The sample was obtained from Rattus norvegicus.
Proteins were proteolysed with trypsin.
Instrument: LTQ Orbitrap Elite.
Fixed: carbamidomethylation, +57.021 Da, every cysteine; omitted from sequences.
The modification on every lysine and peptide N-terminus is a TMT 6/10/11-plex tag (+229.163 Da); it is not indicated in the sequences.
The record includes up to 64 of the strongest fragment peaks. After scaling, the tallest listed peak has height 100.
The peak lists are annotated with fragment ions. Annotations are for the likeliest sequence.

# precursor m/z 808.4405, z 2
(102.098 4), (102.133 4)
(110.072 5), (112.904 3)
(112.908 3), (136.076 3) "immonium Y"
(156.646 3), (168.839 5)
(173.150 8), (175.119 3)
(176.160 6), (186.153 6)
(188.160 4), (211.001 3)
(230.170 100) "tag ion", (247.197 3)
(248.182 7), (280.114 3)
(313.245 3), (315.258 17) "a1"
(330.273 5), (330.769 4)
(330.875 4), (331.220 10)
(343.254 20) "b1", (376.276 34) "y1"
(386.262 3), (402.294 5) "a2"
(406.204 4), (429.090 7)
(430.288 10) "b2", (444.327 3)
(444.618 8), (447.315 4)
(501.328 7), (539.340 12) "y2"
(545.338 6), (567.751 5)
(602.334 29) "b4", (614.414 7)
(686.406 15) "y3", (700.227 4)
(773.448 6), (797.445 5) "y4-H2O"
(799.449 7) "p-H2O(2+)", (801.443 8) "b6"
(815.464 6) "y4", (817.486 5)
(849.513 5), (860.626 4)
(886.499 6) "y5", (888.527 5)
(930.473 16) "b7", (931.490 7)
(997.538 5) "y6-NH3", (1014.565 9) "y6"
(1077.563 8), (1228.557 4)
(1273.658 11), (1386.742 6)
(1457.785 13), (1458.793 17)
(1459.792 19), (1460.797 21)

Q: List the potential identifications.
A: LSGDQAEFYK (prob. 99%)

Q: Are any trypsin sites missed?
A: No missed cleavages.